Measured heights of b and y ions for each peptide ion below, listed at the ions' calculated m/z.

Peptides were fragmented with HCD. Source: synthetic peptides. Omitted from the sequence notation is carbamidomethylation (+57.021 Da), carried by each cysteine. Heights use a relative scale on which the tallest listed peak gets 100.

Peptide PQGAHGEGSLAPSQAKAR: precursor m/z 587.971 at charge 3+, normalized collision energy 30
175.119	3	y1
226.119	9	b2
283.140	4	b3
339.154	3	b7++
367.664	3	b8++
374.251	3	y3
379.219	87	y7++
411.180	25	b9++
414.738	18	y8++
445.288	6	y4
467.723	26	b10++
491.236	4	b5
503.241	21	b11++
573.347	5	y5
636.339	5	y13++
660.379	12	y6
677.300	3	b7
704.868	11	y14++
757.432	100	y7
768.898	19	y16++
821.354	12	b9
828.469	15	y8
832.927	4	y17++
934.438	11	b10
1005.475	32	b11
1085.606	3	y11

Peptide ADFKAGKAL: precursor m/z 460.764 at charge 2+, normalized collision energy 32
132.102	50	y1
187.071	40	b2
203.139	41	y2
294.197	21	y6++
331.234	13	y3
334.140	6	b3
359.698	9	b7++
367.732	82	y7++
388.255	25	y4
395.216	26	b8++
425.245	22	y8++
459.293	100	y5
462.235	14	b4
533.272	23	b5
587.388	66	y6
590.293	12	b6
718.388	25	b7
734.456	30	y7
789.425	13	b8
849.483	12	y8

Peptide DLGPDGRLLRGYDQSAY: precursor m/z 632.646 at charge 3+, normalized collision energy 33
182.081	100	y1
229.118	25	b2
253.118	15	y2
286.140	6	b3
340.150	1	y3
547.309	2	b10++
575.820	1	b11++
657.352	8	b12++
671.349	6	y11++
699.860	37	y12++
714.865	32	b13++
757.373	20	y13++
778.894	17	b14++
805.900	12	y14++
822.410	31	b15++
834.410	40	y15++
857.929	24	b16++

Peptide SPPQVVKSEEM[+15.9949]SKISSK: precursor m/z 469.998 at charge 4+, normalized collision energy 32
147.113	11	y1
185.092	25	b2
217.634	1	y4++
234.145	8	y2
281.682	1	y5++
282.145	1	b3
321.177	15	y3
398.715	4	y7++
410.203	2	b4
423.883	1	y11+++
434.261	9	y4
463.237	5	y8++
489.929	1	y13+++
509.272	4	b5
527.758	4	y9++
532.615	6	y14+++
562.356	3	y5
564.966	100	y15+++
571.274	13	y10++
597.317	12	y16+++
614.798	1	b11++
635.321	16	y11++
649.388	8	y6
684.856	14	y12++
722.361	1	b13++
734.390	26	y13++
796.423	3	y7
798.419	11	y14++
846.945	1	y15++
925.466	3	y8
1054.509	2	y9
1141.541	6	y10
1269.635	2	y11

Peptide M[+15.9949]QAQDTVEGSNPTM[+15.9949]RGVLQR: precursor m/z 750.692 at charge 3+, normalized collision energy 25
276.101	47	b2
347.138	24	b3
475.197	13	b4
590.224	5	b5
666.346	12	y12++
691.272	4	b6
730.867	32	y13++
780.402	16	y14++
830.925	27	y15++
888.439	53	y16++
952.468	63	y17++
987.987	100	y18++
1052.016	3	y19++

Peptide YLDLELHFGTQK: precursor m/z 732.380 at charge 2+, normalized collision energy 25
147.113	16	y1
275.171	6	y2
277.155	35	b2
376.219	6	y3
392.182	62	b3
433.241	24	y4
480.251	2	y8++
505.266	9	b4
536.793	24	y9++
580.309	41	y5
594.306	86	y10++
634.308	24	b5
650.848	52	y11++
717.368	62	y6
747.392	12	b6
830.452	54	y7
884.451	28	b7
959.495	53	y8
1031.520	20	b8
1072.579	31	y9
1088.541	6	b9
1187.605	100	y10
1189.589	7	b10
1317.647	13	b11

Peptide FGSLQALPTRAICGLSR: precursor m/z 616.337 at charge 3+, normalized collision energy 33
175.119	9	y1
205.097	18	b2
292.129	21	b3
517.282	3	y9++
565.809	57	y10++
622.351	39	y11++
657.869	92	y12++
721.898	100	y13++
778.440	20	y14++
821.956	29	y15++
850.467	53	y16++